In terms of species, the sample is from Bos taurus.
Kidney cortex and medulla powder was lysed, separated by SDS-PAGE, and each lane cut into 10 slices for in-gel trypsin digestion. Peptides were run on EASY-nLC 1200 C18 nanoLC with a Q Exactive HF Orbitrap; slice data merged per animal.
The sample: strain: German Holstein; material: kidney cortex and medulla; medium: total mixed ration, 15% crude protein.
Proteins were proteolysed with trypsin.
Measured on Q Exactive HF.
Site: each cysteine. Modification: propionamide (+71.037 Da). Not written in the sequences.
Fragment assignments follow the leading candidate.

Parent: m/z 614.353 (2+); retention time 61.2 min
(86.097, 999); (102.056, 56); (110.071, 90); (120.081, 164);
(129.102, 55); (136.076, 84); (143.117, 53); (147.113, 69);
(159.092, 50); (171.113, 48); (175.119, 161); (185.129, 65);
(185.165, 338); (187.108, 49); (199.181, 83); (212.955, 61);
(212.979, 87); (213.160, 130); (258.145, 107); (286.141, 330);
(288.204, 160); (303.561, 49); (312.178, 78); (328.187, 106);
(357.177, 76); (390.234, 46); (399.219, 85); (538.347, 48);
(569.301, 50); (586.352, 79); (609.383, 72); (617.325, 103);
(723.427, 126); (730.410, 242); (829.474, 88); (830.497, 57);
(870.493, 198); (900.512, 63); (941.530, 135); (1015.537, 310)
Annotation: y(1) +R 175.119; y(2) +I 288.204; y(5) +EAE 617.325; y(6) +L 730.410; y(7) +V 829.474; y(8) +A 900.512; y(9) +D 1015.537; b(2) +LV 213.160; b(3) +D 328.187; b(4) +A 399.219; a(2) 185.165; internal-AV-CO 143.117; internal-AV 171.113; imm. L/I 86.097; imm. E 102.056
Match: LVDAVLEAEIR, very strong, 99%
Mods: none; Molecular formula: C54H94N14O18; Theoretical neutral mass: 1226.6871 Da; Source protein: Protein deacetylase HDAC6 (HDAC6, A0A3Q1MFK1); Location: 284-294; Taxon: Bos taurus; Stretches of unproven order: L1-V2, E7-E9
Looks chimeric with: DGLAFNALIHR (2+, m/z 613.84): b(3) 286.141; y(2) 312.178; b(4) 357.177; y(4) 538.347; y(5) 609.383; y(6) 723.427; y(7) 870.493; y(8) 941.530